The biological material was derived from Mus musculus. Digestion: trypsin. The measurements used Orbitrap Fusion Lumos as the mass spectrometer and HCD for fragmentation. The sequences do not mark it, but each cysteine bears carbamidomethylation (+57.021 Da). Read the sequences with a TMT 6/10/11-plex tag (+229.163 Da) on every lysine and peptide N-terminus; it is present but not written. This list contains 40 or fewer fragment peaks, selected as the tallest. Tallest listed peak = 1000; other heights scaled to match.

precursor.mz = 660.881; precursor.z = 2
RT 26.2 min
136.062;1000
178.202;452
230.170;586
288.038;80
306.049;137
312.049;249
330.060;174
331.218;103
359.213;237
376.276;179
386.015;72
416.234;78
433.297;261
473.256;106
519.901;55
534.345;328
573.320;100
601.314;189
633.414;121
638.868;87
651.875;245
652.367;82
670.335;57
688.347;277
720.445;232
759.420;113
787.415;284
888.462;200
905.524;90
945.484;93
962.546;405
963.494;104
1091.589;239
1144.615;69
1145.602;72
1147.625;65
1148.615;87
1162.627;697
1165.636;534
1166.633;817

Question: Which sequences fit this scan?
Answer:
* EGGQSVTGK (99%)

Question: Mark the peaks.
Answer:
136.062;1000 [?]
178.202;452 [?]
230.170;586 [whole tag]
288.038;80 [?]
306.049;137 [?]
312.049;249 [?]
330.060;174 [?]
331.218;103 [a1]
359.213;237 [b1]
376.276;179 [y1]
386.015;72 [?]
416.234;78 [b2]
433.297;261 [y2]
473.256;106 [b3]
519.901;55 [?]
534.345;328 [y3]
573.320;100 [a4]
601.314;189 [b4]
633.414;121 [y4]
638.868;87 [?]
651.875;245 [precursor-H2O²⁺]
652.367;82 [precursor-NH3²⁺]
670.335;57 [b5-H2O]
688.347;277 [b5]
720.445;232 [y5]
759.420;113 [a6]
787.415;284 [b6]
888.462;200 [b7]
905.524;90 [y7]
945.484;93 [b8]
962.546;405 [y8]
963.494;104 [?]
1091.589;239 [?]
1144.615;69 [?]
1145.602;72 [?]
1147.625;65 [?]
1148.615;87 [?]
1162.627;697 [?]
1165.636;534 [?]
1166.633;817 [?]

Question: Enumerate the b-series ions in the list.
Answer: b1, b2, b3, b4, b5, b6, b7 and b8.